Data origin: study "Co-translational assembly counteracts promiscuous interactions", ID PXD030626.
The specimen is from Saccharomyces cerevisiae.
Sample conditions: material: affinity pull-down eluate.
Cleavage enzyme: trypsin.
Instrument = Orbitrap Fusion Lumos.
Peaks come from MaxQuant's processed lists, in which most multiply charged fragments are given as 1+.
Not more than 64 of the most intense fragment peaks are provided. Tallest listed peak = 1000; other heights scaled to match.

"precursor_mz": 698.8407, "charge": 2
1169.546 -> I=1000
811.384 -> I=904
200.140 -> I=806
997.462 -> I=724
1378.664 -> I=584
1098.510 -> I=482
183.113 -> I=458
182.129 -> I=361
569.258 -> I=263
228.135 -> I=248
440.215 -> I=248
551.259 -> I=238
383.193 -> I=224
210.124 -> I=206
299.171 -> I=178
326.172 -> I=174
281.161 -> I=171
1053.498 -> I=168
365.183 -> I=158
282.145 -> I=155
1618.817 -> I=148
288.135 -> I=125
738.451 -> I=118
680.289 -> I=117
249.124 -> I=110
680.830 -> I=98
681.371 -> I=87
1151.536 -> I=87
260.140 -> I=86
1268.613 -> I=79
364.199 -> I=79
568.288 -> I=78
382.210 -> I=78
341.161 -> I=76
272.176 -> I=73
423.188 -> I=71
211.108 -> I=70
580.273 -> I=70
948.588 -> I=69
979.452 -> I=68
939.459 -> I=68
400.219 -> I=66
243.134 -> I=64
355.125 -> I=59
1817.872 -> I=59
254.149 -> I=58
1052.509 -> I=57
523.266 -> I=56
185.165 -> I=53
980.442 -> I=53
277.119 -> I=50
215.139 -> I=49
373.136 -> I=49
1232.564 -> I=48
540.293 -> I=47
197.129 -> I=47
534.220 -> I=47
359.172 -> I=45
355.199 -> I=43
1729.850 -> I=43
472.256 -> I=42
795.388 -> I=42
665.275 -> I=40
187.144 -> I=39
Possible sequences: unassigned